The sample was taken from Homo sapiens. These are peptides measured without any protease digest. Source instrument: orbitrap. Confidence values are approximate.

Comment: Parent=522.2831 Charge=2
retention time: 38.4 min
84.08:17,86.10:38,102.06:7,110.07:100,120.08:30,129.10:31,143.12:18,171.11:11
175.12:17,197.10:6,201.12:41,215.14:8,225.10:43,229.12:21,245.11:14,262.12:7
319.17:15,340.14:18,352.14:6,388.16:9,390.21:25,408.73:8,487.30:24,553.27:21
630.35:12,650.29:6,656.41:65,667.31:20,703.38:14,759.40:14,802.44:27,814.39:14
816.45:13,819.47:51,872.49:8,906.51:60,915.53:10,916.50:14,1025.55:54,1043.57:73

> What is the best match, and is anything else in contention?
HSYPLVATR
Confidence: high

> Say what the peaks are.
immonium L/I at 86.10; immonium H at 110.07; int. VA-CO at 143.12; int. VA at 171.11; y1 at 175.12; a2 at 197.10; b2 at 225.10; b3 at 388.16; y6 at 656.41; y7-NH3 at 802.44; y7 at 819.47; y8 at 906.51

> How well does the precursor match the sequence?
Calculated m/z: 522.2853; error: -4.1 ppm.

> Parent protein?
Beta-2-syntrophin (SNTB2, Q13425), residues 375 to 383.